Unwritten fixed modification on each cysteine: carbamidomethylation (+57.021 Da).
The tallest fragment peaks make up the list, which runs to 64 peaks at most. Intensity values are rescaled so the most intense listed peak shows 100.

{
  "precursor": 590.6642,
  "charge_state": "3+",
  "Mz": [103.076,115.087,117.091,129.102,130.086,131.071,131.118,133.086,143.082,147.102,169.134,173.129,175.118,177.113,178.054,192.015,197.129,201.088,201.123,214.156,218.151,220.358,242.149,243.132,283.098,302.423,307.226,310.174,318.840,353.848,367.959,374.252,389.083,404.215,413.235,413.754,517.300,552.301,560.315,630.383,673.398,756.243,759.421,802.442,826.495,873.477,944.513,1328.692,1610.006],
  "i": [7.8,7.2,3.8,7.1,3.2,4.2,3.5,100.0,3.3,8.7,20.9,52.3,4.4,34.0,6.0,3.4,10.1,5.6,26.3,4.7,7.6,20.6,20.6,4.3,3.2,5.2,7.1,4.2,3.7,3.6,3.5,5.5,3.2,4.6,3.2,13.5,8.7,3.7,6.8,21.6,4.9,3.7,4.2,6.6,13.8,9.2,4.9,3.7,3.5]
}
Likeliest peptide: SLLQLAAEAAELADKAR [0.99]
Matched intensity: 23%
Bonds covered: 8 of 16
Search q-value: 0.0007
Order taken from the database: S1-L2, L3-E8, A13-D14, K15-A16
Assignments:
mz,ion
173.129,a2
175.118,y1
201.123,b2
374.252,y3
560.315,y5
673.398,y6
802.442,y7
873.477,y8
944.513,y9

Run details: Proteins were cut into peptides with trypsin. Data were collected on Orbitrap Fusion. These are deconvoluted peaks, so an ion of higher charge, the precursor included, can appear at its 1+ m/z.